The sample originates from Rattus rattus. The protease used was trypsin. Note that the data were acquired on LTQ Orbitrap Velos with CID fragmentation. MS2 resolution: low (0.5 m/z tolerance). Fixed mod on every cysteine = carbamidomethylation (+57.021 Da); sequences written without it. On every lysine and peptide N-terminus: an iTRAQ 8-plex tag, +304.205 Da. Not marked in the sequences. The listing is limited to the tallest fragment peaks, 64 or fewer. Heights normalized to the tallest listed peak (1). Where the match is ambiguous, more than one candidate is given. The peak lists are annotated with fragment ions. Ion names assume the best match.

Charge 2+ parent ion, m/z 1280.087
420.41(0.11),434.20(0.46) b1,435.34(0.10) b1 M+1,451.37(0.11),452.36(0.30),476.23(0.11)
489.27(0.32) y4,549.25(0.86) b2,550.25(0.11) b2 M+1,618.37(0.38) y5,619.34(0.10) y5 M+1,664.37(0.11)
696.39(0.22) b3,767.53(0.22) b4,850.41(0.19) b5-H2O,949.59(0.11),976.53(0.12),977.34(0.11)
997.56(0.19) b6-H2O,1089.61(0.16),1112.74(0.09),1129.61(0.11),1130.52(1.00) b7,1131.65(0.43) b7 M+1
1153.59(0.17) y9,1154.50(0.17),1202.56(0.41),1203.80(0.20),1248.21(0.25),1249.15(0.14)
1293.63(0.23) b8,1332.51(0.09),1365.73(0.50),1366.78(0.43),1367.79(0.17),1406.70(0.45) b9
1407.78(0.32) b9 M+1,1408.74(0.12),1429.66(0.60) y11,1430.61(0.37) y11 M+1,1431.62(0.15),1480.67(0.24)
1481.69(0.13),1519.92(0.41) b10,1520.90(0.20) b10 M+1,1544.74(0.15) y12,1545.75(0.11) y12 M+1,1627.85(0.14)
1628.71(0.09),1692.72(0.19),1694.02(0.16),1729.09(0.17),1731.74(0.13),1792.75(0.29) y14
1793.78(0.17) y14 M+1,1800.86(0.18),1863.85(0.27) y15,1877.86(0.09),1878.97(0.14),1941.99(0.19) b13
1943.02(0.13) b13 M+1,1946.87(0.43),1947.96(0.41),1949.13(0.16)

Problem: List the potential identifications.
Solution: EDFATFDYILCM(ox)DESNLR (secure, 99%)

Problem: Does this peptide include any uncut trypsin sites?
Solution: Zero missed sites.